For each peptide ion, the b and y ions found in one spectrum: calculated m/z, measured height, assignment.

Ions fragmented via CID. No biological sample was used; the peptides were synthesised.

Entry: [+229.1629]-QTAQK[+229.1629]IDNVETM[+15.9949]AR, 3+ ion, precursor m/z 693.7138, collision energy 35
494.239 11 "y_4"
508.319 22 "b_5++"
564.861 22 "b_6++"
622.374 100 "b_7++"
623.282 78 "y_5"
658.372 11 "b_4"
679.396 11 "b_8++"
728.930 11 "b_9++"
793.451 56 "b_10++"
836.393 33 "y_7"
861.456 11 "y_13++"
953.011 11 "b_13++"

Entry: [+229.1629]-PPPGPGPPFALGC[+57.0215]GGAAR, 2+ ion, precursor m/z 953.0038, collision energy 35
327.223 3 "b_1"
374.215 1 "y_4"
424.276 2 "b_2"
431.236 3 "y_5"
538.769 1 "y_11++"
578.350 24 "b_4"
587.295 7 "y_12++"
591.267 3 "y_6"
615.806 1 "y_13++"
648.288 12 "y_7"
664.332 5 "y_14++"
675.403 5 "b_5"
692.843 5 "y_15++"
732.424 25 "b_6"
741.370 17 "y_16++"
761.372 9 "y_8"
789.896 60 "y_17++"
829.477 5 "b_7"
832.409 9 "y_9"
926.530 2 "b_8"
979.478 2 "y_10"
1073.598 16 "b_9"
1076.531 8 "y_11"
1144.635 15 "b_10"
1173.583 33 "y_12"
1230.605 9 "y_13"
1257.719 17 "b_11"
1314.741 6 "b_12"
1327.658 40 "y_14"
1384.679 24 "y_15"
1474.771 4 "b_13"
1481.732 49 "y_16"
1531.793 2 "b_14"
1578.785 100 "y_17"
1588.814 1 "b_15"
1659.851 4 "b_16"
1730.889 10 "b_17"

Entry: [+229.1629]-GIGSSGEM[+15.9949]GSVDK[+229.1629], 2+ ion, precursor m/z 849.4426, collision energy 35
376.276 7 "y_1"
491.303 2 "y_2"
734.425 1 "y_5"
817.425 100 "b_7"
1067.524 1 "y_8"
1322.610 7 "b_12"

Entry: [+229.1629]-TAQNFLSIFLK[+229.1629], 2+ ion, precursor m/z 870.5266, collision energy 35
331.218 19 "b_1"
376.276 62 "y_1"
402.255 21 "b_2"
489.360 41 "y_2"
530.314 29 "b_3"
636.428 100 "y_3"
644.357 46 "b_4"
749.512 36 "y_4"
791.425 73 "b_5"
836.544 79 "y_5"
904.509 60 "b_6"
949.628 53 "y_6"
991.541 49 "b_7"
1096.697 34 "y_7"
1104.625 35 "b_8"
1210.740 36 "y_8"
1251.693 50 "b_9"
1338.798 24 "y_9"
1364.778 40 "b_10"
1409.835 29 "y_10"

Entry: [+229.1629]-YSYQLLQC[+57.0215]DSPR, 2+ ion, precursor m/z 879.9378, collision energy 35
272.172 4 "y_2"
359.204 60 "y_3"
393.234 13 "b_1"
474.231 6 "y_4"
480.266 11 "b_2"
634.261 17 "y_5"
643.329 20 "b_3"
762.320 26 "y_6"
771.387 40 "b_4"
875.404 3 "y_7"
884.472 23 "b_5"
988.488 19 "y_8"
997.556 36 "b_6"
1116.547 16 "y_9"
1125.614 29 "b_7"
1279.610 20 "y_10"
1285.645 8 "b_8"
1366.642 43 "y_11"
1400.672 100 "b_9"
1487.704 18 "b_10"
1584.757 7 "b_11"

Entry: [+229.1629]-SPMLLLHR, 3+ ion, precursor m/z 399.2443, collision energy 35
156.593 4 "y_2++"
175.119 10 "y_1"
213.135 12 "y_3++"
269.677 24 "y_4++"
312.178 48 "y_2"
317.202 7 "b_1"
326.219 14 "y_5++"
414.255 4 "b_2"
425.262 100 "y_3"
511.307 12 "b_7++"
538.346 63 "y_4"
545.295 73 "b_3"
651.430 13 "y_5"
658.380 73 "b_4"
771.464 21 "b_5"
884.548 4 "b_6"

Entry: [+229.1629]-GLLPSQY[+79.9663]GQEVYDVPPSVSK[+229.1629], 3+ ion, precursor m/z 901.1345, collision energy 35
373.734 2 "y_5++"
376.276 16 "y_1"
400.276 4 "b_2"
422.260 46 "y_6++"
463.308 9 "y_2"
471.795 4 "y_7++"
513.360 20 "b_3"
529.308 3 "y_8++"
562.376 2 "y_3"
610.413 4 "b_4"
610.840 3 "y_9++"
649.408 5 "y_4"
660.374 3 "y_10++"
697.445 6 "b_5"
724.895 3 "y_11++"
746.461 9 "y_5"
788.925 10 "y_12++"
817.435 5 "y_13++"
825.503 7 "b_6"
843.514 100 "y_6"
938.950 2 "y_14++"
942.582 5 "y_7"
1002.979 3 "y_15++"
1046.495 2 "y_16++"
1057.609 6 "y_8"
1068.533 5 "b_7"
1095.022 3 "y_17++"
1125.554 4 "b_8"
1151.564 1 "y_18++"
1220.672 7 "y_9"
1253.613 5 "b_9"
1382.656 3 "b_10"
1481.724 4 "b_11"
1644.787 6 "b_12"
1858.883 14 "b_14"

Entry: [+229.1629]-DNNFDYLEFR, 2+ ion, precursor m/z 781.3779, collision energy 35
322.187 32 "y_2"
345.197 8 "b_1"
451.230 1 "y_3"
459.240 3 "b_2"
564.314 2 "y_4"
573.283 6 "b_3"
720.351 7 "b_4"
727.377 96 "y_5"
835.378 100 "b_5"
842.404 5 "y_6"
989.473 4 "y_7"
998.442 17 "b_6"
1103.516 3 "y_8"
1111.526 13 "b_7"
1217.559 13 "y_9"
1240.568 42 "b_8"
1387.637 6 "b_9"